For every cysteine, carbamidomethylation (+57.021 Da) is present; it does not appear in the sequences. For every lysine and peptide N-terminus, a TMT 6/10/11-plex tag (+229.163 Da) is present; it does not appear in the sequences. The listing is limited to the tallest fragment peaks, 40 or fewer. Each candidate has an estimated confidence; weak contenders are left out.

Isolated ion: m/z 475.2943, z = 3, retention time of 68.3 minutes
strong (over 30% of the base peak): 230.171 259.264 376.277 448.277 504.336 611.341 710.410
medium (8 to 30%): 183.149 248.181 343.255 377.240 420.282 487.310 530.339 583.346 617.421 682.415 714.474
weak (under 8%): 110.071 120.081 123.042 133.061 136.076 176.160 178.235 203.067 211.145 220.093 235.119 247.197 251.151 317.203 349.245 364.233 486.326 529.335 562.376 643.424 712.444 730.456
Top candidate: FAYVPIQK - firm, 99%
Bond coverage: 7 of 7
Organism: Bacillus subtilis
Precursor neutral mass: 1422.861 Da
Order not fixed by the main ion series: none
Ion assignments:
- immonium F, 120.081
- immonium Y, 136.076
- internal PI-28, 183.149
- internal PI, 211.145
- cleaved tag, 230.171
- a1, 349.245
- y1, 376.277
- b1, 377.240
- a2, 420.282
- b2, 448.277
- y2-18, 486.326
- y2-17, 487.310
- y2, 504.336
- a3, 583.346
- b3, 611.341
- y3, 617.421
- a4, 682.415
- b4, 710.410
- prec^2+, 712.444
- y4, 714.474

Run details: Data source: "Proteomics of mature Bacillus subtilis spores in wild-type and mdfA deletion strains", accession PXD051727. Sample from Bacillus subtilis PY79. Proteolysis was carried out with trypsin. MS/MS acquired on Orbitrap Fusion.